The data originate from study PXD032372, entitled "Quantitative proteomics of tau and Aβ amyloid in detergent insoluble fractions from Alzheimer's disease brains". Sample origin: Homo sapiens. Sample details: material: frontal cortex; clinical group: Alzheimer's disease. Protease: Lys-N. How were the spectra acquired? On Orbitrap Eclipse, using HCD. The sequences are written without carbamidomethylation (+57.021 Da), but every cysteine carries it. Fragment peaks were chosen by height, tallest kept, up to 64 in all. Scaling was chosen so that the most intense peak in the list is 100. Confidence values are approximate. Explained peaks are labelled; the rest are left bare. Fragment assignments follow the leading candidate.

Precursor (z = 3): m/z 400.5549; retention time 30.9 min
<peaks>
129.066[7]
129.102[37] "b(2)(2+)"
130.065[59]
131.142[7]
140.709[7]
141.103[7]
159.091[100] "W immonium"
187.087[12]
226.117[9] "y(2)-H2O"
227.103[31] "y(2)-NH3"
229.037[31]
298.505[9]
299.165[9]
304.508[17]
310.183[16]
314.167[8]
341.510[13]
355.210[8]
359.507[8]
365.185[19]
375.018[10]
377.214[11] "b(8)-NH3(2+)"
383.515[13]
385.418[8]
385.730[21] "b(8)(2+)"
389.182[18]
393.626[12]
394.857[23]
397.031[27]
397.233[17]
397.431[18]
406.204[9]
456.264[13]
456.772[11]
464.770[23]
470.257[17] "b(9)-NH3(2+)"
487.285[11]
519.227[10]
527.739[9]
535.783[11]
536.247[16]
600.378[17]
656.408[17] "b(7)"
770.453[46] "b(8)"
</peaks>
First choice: KKLTGGANWQP (prob. 0.90)
Modifications: none; Calculated mass: 1198.6459 Da; Precursor mass error: -2.5 ppm; Share of listed intensity explained: 36%; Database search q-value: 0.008; From protein: Clathrin coat assembly protein AP180 (SNAP91, O60641); Location: 787-797